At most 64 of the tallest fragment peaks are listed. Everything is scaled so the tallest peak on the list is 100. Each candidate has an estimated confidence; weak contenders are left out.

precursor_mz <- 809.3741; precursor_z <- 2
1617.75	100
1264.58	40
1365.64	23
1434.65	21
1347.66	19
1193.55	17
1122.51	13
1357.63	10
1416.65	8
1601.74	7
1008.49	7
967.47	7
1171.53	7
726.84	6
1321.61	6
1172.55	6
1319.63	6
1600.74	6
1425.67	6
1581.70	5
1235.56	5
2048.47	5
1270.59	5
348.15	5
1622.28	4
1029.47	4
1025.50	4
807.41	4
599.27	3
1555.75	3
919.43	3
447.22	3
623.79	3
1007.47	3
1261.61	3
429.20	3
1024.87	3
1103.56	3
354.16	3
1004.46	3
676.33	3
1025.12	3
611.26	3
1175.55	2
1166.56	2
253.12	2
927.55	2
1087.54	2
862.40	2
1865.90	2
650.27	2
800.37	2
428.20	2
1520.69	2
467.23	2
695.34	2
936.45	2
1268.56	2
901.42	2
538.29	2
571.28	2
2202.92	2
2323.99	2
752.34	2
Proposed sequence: PYSVGFREADAATSF
Reliability: very strong, 99%
PTMs: none
Elemental formula: C73H104N18O24
Intensity explained: 65%
Backbone bonds with an ion: 12 of 14
Species: Homo sapiens
Observed mass: 1616.734 Da
Order not shown by the fragments: G5-R7
Fragment annotation: y2 (253.12), b3 (348.15), y3 (354.16), b4-H2O (429.20), b4 (447.22), y6 (611.26), b12-H2O++ (623.79), b14++ (726.84), y14-NH3++ (752.34), p-H2O++ (800.37), b7 (807.41), b8-NH3 (919.43), b8 (936.45), b9 (1007.47), b10 (1122.51), y11 (1171.53), y11 isotope (1172.55), b11-H2O (1175.55), b11 (1193.55), b12 (1264.58), y12 (1270.59), y13 (1357.63), b13 (1365.64), b14-H2O (1434.65), y14 (1520.69), p (1617.75)

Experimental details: Species sampled: Homo sapiens. The sample: material: pleural effusion cells; clinical group: epithelioid malignant pleural mesothelioma; extract: HLA class I peptides (W6/32 immunoprecipitation). No protease was added before measurement. The measurements were made on Bruker Daltonics timsTOF series.